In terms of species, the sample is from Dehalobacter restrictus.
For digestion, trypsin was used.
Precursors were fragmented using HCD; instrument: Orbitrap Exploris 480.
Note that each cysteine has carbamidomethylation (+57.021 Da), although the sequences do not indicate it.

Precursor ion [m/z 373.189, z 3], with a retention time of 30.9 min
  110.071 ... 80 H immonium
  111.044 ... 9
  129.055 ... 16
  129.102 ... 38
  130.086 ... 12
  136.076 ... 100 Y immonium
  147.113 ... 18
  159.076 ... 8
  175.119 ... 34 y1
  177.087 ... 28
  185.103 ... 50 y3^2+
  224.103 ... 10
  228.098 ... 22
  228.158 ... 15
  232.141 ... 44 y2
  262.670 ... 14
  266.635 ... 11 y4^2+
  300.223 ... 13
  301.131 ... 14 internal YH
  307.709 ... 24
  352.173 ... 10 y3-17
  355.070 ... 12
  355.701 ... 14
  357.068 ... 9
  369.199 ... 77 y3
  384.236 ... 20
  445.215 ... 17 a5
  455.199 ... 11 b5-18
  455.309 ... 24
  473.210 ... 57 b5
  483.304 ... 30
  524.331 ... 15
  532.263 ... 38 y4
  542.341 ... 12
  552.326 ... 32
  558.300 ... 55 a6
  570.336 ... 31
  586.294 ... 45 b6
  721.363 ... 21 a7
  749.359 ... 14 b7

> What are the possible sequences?
DRGGSLYHGR - 0.99

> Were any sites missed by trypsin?
1, on the C-terminal side of R2.